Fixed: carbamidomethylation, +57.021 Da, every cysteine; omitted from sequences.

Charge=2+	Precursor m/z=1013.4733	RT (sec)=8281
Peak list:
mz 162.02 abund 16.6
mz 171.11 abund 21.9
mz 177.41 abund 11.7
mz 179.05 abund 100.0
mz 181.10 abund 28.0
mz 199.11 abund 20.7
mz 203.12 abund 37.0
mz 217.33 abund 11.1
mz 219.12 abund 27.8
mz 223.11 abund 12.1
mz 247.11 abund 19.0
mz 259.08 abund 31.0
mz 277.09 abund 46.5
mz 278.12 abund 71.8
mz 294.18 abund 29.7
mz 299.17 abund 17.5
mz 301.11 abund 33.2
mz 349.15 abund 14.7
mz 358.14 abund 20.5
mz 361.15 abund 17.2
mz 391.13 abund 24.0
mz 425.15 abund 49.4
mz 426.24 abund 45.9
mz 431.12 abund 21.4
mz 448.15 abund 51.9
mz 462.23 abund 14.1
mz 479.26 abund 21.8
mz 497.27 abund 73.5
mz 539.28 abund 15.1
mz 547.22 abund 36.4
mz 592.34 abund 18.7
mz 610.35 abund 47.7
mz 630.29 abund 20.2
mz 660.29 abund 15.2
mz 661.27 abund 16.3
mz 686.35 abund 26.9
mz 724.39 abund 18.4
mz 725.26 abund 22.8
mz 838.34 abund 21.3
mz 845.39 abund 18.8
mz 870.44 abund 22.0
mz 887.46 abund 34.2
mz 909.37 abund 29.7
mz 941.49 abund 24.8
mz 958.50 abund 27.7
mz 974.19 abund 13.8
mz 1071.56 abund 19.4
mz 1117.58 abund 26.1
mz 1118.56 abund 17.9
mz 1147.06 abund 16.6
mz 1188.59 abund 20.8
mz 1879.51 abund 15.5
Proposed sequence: MVPTINAINYALGNEM[Oxidation]VC (confidence 90%)
Modifications: oxidation on M16
Formula: C86H140N22O28S3
Calculated mass: 2024.9370 Da
Matched intensity: 50%
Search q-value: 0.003
Protein: RPE-retinal G protein-coupled receptor (RGR, P47804)
Organism: Homo sapiens
Measured neutral mass: 2024.932 Da
Termini: one end was not made by the enzyme
Ion assignments: {"y(1)": 179.05, "a(2)": 203.12, "y(2)": 278.12, "int. INA": 299.17, "int. GNE": 301.11, "y(3)-CH4SO": 361.15, "int. NEM[Oxidation]": 391.13, "y(3)": 425.15, "int. PTIN": 426.24, "int. GNEM[Oxidation]": 448.15, "int. AINY": 462.23, "int. PTINA": 497.27, "int. PTINAI": 610.35, "y(6)": 725.26, "y(7)": 838.34, "y(8)-CH4SO": 845.39, "y(8)": 909.37, "b(10)": 1117.58, "b(11)": 1188.59}

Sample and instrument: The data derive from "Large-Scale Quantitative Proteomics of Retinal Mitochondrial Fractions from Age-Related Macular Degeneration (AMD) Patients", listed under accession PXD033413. Origin (species): Homo sapiens. Sample conditions: material: retinal pigment epithelium, organelle-enriched fraction; clinical group: early AMD (Minnesota Grading System stage 2). The digesting enzyme was trypsin. The instrument in this experiment was Orbitrap Fusion Lumos.